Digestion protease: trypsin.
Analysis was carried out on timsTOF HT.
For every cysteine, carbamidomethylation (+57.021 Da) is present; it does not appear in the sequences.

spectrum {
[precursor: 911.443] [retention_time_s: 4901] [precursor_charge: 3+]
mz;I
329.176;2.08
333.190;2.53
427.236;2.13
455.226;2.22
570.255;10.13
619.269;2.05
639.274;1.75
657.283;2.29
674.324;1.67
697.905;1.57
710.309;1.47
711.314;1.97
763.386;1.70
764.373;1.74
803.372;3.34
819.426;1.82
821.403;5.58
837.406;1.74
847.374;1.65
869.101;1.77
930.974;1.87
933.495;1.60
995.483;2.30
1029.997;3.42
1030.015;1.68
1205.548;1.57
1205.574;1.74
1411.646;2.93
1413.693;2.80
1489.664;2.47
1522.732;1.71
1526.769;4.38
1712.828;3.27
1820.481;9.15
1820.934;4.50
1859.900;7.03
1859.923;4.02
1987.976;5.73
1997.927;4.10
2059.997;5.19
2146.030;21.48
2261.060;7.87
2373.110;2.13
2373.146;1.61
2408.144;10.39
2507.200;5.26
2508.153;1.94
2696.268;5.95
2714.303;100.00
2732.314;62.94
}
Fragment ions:
455.23  b4-17
570.26  b5-17
657.28  b6-17
674.32  b6
821.40  y14^2+
1030.00  y18^2+
1413.69  y12
1526.77  y13
1712.83  y15
1859.90  y16
1987.98  y17
2146.03  y19
2261.06  y20
2373.11  b21
2408.14  y21
2507.20  y22
2732.31  parent
Candidate: QPVFDSAQFADLDLDREAWPAGQR
ID confidence: 0.99
Theoretical neutral mass: 2731.2990 Da | Intensity explained: 46% | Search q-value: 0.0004 | Residues whose order the peaks leave open: Q1-P2, D13-A21, G22-R24